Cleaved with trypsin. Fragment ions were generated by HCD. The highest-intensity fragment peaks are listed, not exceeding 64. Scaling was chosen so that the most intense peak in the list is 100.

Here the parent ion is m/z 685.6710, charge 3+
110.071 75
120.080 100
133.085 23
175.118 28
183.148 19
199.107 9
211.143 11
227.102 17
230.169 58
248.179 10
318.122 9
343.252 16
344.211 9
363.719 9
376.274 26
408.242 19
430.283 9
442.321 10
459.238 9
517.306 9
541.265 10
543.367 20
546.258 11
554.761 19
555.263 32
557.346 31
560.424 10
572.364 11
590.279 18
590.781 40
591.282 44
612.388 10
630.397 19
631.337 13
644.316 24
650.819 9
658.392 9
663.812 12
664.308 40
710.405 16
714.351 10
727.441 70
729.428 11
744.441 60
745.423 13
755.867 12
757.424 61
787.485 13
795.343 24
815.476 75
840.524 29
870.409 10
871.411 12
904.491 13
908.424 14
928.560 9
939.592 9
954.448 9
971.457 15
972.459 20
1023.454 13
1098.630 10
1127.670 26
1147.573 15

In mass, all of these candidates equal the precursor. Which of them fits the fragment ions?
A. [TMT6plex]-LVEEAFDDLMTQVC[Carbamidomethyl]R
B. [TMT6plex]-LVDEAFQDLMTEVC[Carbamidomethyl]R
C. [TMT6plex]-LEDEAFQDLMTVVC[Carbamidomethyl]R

Pick B, [TMT6plex]-LVDEAFQDLMTEVC[Carbamidomethyl]R.

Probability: 0.99
Assignments:
175.118	y1 +R
664.308	y5
795.343	y6 +M
908.424	y7 +L
1023.454	y8 +D
343.252	b1 +[TMT6plex]-L
442.321	b2 +V
557.346	b3 +D
757.424	b5 +EA
904.491	b6 +F
1147.573	b8 +QD
318.122	y2-NH3
729.428	a5
120.080	imm(F)
230.169	whole tag
Further peaks fit a co-eluting peptide: [TMT6plex]-LSLSNAISTVLPLTQLR, charge 3, m/z 685.75; its peaks: b2 430.283, y4 517.306, b3 543.367, b4 630.397, y6 727.441, b5 744.441, b6 815.476, y7 840.524, b7 928.560, y8 939.592, y10 1127.670